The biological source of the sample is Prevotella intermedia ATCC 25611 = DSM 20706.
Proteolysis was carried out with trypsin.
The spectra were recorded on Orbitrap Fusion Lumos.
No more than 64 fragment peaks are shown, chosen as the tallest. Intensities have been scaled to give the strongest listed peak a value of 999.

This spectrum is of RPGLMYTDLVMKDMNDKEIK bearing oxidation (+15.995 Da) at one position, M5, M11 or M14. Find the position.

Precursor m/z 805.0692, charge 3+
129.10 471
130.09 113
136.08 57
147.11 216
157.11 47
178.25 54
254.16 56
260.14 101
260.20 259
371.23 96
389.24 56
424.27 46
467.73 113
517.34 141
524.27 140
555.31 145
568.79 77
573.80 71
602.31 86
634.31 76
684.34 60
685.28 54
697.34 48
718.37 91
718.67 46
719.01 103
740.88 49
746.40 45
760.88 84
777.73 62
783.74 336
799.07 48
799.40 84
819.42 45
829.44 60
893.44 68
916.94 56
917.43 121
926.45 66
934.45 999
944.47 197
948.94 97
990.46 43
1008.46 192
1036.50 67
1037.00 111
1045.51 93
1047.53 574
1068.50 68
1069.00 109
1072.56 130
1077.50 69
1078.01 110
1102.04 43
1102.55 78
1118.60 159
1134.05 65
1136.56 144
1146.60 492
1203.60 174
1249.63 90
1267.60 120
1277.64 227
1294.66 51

Judged by y8 at 1008.46, y9 at 1136.56 and b11 at 1277.64, the fit is to M14 and not to M11. Checked against b8 at 934.45, b9 at 1047.53 and b10 at 1146.60: M14 fits, no fit for M5. The residue carrying it is M14: RPGLMYTDLVMKDM(ox)NDKEIK.

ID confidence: high, 99%
Peaks accounted for:
b8 934.45
b9 1047.53
b10 1146.60
y1-H2O 129.10
parent-CH4SO^3 783.74
y2 260.20
b11 1277.64
y1 147.11
y8-CH4SO 944.47
y8 1008.46
y10-CH4SO 1203.60
a10 1118.60
b5 555.31
y9 1136.56
y4 517.34
b9^2 524.27
y9-CH4SO 1072.56
y10 1267.60
y1-NH3 130.09
b8^2 467.73
b18^2 M+1 1078.01
b18-NH3^2 1069.00
int. MK 260.14
b16^2 948.94
y3-H2O 371.23
b6 718.37
y10-CH4SO^2 602.31
b13^2 760.88
parent-NH3^3 799.40
y9^2 568.79
y10^2 634.31
b10^2 573.80
b18^2 1077.50
b18-H2O^2 1068.50
y7 893.44
b19^2 1134.05
y7-CH4SO 829.44
Y immonium 136.08
y3 389.24
b2 254.16
parent-H2O^3 799.07
b4 424.27
y6 746.40
b7 819.42
y8-H2O 990.46